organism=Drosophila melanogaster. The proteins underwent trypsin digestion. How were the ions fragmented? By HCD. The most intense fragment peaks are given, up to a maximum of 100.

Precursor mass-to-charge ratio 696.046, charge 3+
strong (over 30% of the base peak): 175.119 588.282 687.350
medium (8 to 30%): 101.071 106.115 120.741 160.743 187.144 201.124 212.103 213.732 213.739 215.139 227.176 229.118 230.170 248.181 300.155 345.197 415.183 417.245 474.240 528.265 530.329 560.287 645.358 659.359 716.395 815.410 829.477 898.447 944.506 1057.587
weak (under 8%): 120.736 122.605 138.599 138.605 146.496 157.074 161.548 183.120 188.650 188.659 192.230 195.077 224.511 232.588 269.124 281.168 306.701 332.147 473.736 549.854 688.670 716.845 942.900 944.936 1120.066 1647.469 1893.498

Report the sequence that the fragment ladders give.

Precursor neutral mass is 2085.116 Da (m/z 696.046, charge state 3+).

y series, read from the C-terminus, beginning at water plus a proton (19.018):
y1 175.119: +156.101 = R
y3 417.245: +242.126 = a gap that could be E + L/I
y4 530.329: +113.084 = L/I
y5 645.358: +115.029 = D
y6 716.395: +71.037 = A
y7 829.477: +113.082 = L/I
y8 944.506: +115.029 = D
y9 1057.587: +113.081 = L/I
Delta (MH+ - last y): 1028.54 = unidentified residues

Series: b; read from: N-terminus; start: a proton (1.007):
b1 345.197: +344.190 = D with the terminal +229.16
b2 474.240: +129.043 = E
b3 588.282: +114.042 = N
b4 687.350: +99.068 = V
b5 815.410: +128.060 = Q

Across the two ladders, b 815.410 to the complement of y 1057.587: 214.13 = a gap that could be L/I + T

Partial sequence: (tmt)-DENVQ{214.13}LDLADL{242.126}R. L = Leu or Ile.

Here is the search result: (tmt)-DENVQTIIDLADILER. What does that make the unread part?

Gap 214.13 -> TI (214.132)
Gap 242.126 -> LE (242.127)
The whole peptide comes to 2085.116 Da, against 2085.116 measured.

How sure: 99%
Ion assignments:
y1 +R: 175.119
y3 +LE: 417.245
y4 +I: 530.329
y5 +D: 645.358
y6 +A: 716.395
y7 +L: 829.477
y8 +D: 944.506
y9 +I: 1057.587
b1 +(tmt)-D: 345.197
b2 +E: 474.240
b3 +N: 588.282
b4 +V: 687.350
b5 +Q: 815.410
b6-H2O: 898.447
a3: 560.287
a4: 659.359
int TI-CO: 187.144
int ID-CO: 201.124
int TI: 215.139
int II: 227.176
int ID: 229.118
int DLA: 300.155
int DLAD: 415.183
immonium Q: 101.071
cleaved tag: 230.170